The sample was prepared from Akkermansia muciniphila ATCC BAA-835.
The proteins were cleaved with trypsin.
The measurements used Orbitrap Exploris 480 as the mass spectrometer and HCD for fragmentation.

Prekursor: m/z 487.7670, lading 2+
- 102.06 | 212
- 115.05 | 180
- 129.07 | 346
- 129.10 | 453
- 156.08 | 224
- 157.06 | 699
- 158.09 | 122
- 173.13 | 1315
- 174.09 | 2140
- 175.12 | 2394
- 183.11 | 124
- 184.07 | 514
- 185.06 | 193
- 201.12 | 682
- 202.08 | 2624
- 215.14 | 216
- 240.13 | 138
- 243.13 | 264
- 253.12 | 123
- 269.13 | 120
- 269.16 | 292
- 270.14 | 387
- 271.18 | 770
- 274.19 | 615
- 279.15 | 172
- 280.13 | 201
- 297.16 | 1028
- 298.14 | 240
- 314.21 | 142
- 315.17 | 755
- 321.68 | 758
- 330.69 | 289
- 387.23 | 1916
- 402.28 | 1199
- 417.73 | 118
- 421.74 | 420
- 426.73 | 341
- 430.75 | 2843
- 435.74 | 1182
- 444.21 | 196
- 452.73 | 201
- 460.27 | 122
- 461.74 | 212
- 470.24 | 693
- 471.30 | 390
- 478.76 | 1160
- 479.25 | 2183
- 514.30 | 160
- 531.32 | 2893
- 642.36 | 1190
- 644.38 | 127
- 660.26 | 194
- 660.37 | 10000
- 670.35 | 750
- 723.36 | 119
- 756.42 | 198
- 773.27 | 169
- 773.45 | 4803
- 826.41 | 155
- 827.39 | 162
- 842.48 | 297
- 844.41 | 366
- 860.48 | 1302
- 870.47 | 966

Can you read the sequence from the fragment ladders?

Neutral mass 973.519 Da (precursor m/z 487.7670, 2+).

y series read C-terminus first; origin at water plus a proton (19.018):
y1 175.12: +156.10 = R
y2 274.19: +99.07 = V
y3 402.28: +128.09 = K
y4 531.32: +129.04 = E
y5 660.37: +129.05 = E
y6 773.45: +113.08 = L/I
y7 860.48: +87.03 = S
Difference between MH+ and the last y ion: 114.05 = N

b series, N-terminal end first, starting from the mass of a proton (1.007):
b2 202.08: +201.07 = a gap, perhaps N + S
b3 315.17: +113.09 = L/I
b4 444.21: +129.04 = E

Record: peptide NSIEEKVR, matched; mass 973.519 Da, calculated. Caveat: nothing in these steps tells L from I.

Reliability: 99%
Fragment matches: y1 175.12, y2 274.19, y3 402.28, y4 531.32, y5 660.37, y5 2+ 330.69, y6 773.45, y6 2+ 387.23, y7 860.48, y7 2+ 430.75, b2 202.08, b3 315.17, b4 444.21, y1-NH3 158.09, y5-H2O 642.36, y5-H2O 2+ 321.68, y6-NH3 756.42, y7-H2O 842.48, y7-H2O 2+ 421.74, b2-H2O 184.07, b2-NH3 185.06, b3-H2O 297.16, b3-NH3 298.14, a2 174.09, p-H2O 2+ 478.76, p-NH3 2+ 479.25, internal SI-CO 173.13, internal SI-H2O 183.11, internal SI 201.12, internal IE-CO 215.14, internal IE 243.13, E immonium 102.06